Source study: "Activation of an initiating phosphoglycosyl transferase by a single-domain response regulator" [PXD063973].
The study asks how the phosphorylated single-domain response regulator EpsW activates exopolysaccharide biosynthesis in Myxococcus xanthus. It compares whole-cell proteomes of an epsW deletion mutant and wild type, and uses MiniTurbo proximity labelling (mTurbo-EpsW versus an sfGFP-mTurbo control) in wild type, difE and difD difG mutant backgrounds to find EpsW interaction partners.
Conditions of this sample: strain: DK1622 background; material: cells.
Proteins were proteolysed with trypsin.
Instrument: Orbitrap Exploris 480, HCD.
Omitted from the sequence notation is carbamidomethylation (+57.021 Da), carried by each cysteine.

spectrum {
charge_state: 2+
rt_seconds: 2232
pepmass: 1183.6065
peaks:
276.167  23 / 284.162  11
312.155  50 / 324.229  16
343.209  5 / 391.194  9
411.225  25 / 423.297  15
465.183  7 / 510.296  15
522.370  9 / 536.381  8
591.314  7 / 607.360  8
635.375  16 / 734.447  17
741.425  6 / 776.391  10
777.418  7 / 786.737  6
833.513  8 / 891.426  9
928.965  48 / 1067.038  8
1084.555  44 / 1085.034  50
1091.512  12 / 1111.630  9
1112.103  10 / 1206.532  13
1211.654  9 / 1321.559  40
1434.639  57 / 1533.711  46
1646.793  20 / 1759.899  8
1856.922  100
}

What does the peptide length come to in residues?
22 amino acid residues.

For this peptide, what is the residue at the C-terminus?
Arginine, i.e. R.

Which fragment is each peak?
276.167 y2; 312.155 int(VPD); 324.229 int(PLL); 391.194 y3; 411.225 b4; 423.297 int(VPLL); 510.296 b5; 536.381 int(PLLVI); 591.314 y5; 635.375 int(PDVPLL); 776.391 y7; 833.513 b8; 891.426 y8; 928.965 y17 2+; 1084.555 y20 2+; 1091.512 y10; 1206.532 y11; 1321.559 y12; 1434.639 y13; 1533.711 y14; 1646.793 y15; 1759.899 y16; 1856.922 y17

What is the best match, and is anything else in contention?
#1 VVPDVPLLVIDDEADNASIDTR (confident, 99%)

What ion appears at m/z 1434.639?
For m/z 1434.639, the assignment is y13: the last 13 residues (IDDEADNASIDTR), charge 1+.